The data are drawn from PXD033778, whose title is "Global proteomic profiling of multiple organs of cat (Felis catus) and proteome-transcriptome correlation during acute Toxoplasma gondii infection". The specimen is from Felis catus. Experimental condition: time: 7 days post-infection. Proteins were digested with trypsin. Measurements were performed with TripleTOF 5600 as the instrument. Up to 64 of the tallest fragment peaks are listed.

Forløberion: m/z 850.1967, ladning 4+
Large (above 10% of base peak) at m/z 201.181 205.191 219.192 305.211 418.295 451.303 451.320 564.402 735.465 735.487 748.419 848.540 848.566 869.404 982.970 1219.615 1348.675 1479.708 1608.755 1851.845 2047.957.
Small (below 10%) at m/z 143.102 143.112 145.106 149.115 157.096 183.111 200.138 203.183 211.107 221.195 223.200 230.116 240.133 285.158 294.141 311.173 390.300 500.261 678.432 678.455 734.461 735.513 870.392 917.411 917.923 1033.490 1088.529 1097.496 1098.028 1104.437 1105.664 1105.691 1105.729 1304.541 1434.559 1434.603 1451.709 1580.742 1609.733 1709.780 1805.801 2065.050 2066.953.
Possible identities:
1. (+304.21)-ITNDAREDEMEENLTQVGSILGNLK(+304.21) (prob. 0.99)
PTMs: an iTRAQ 8-plex tag on the N-terminus and an iTRAQ 8-plex tag on K25 | Formula: C129[13C]14H241N39[15N]2O51S | Precursor error: -2.3 ppm | Explained intensity: 63% | Bonds covered: 17 of 24 | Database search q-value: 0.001 | Protein: Synaptosomal-associated protein (SNAP23, A0ABI7XRW0) | Position in protein: 154-178 | Species: Felis catus | Observed mass: 3396.758 Da | Stretches of unproven order: T2-D4, A5-D8, G18-I20
Peak labels: 157.10 int VG, 230.12 int TQ, 285.16 int QVG, 305.21 tag ion, 390.30 a1, 418.30 b1, 451.32 y1, 564.40 y2, 678.46 y3, 735.47 y4, 748.42 b4, 848.54 y5, 869.40 b12++, 917.41 b13-H2O++, 917.92 b13-NH3++, 982.97 b14++, 1033.49 b15++, 1088.53 b16-H2O++, 1097.50 b16++, 1105.69 y8, 1219.62 b8, 1348.68 b9, 1451.71 a10, 1479.71 b10, 1608.76 b11, 1851.85 b13, 2047.96 b15-H2O